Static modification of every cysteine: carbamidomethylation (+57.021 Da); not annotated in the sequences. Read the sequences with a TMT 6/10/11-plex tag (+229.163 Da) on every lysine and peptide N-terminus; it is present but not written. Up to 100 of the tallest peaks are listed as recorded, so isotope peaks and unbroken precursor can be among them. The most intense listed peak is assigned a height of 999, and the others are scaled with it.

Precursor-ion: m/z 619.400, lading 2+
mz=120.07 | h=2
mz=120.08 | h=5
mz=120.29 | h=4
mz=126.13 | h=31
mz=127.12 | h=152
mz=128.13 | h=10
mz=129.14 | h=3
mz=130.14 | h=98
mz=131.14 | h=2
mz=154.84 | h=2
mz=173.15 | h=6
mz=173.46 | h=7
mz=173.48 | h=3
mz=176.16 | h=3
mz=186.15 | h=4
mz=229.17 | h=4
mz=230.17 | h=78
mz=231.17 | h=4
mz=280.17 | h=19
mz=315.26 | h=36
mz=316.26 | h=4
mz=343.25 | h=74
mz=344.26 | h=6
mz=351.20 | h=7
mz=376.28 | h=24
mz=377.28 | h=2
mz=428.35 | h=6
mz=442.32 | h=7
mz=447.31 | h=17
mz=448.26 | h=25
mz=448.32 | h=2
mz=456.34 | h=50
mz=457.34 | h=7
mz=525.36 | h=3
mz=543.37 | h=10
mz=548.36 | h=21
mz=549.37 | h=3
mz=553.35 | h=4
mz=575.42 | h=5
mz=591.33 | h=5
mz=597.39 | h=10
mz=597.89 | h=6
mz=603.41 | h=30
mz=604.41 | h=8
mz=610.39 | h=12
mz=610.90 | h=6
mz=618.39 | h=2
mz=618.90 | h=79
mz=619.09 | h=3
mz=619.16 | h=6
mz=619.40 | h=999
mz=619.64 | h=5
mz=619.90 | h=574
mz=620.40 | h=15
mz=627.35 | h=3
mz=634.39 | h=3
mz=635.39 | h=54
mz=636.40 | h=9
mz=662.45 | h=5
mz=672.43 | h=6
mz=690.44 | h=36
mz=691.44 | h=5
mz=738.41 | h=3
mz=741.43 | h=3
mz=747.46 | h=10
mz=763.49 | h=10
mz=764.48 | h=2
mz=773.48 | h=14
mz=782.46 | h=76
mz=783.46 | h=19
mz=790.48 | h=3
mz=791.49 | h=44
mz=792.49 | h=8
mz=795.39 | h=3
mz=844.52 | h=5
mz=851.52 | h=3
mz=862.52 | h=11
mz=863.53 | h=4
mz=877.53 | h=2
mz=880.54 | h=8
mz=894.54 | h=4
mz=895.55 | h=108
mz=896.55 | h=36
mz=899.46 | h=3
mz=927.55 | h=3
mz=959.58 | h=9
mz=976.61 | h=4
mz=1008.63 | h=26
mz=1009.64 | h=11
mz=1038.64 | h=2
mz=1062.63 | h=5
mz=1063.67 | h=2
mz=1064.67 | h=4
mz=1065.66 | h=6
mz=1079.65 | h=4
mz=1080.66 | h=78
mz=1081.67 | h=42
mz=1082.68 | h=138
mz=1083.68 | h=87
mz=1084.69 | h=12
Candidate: ILFSTAK [99%]
Backbone bonds with an ion: 6 of 6 | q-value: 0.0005 | Neutral mass: 1236.785 Da | Order taken from the database: none
Ion assignments:
prec^2	619.40
prec^2+i	619.90
reporter	127.12
y6	895.55
reporter	130.14
intact tag	230.17
y5	782.46
b1	343.25
y4	635.39
b2	456.34
b5	791.49
b4	690.44
a1	315.26
y6+i	896.55
reporter	126.13
b3	603.41
y1	376.28
y3	548.36
y5+i	783.46
y2	447.31
prec^2+2i	620.40
b5-18	773.48
prec-18^2	610.39
b6	862.52
a5	763.49
reporter	128.13
y4+i	636.40
b3+i	604.41
b5+i	792.49
b2+i	457.34
a2	428.35
b1+i	344.26
prec-18^2+i	610.90
b4-18	672.43
b6-18	844.52
a4	662.45
a3	575.42
F immonium	120.08
intact tag+i	231.17
b6+i	863.53
a1+i	316.26
y3+i	549.37
reporter	129.14
reporter	131.14
y2+i	448.32
y6-18	877.53
y1+i	377.28

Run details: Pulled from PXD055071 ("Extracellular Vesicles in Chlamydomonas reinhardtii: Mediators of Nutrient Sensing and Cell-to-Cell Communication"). This one is from Chlamydomonas reinhardtii. Conditions of this sample: material: extracellular vesicles from culture medium. Protease for the digest: trypsin. Instrument = Orbitrap Fusion; fragmentation = HCD.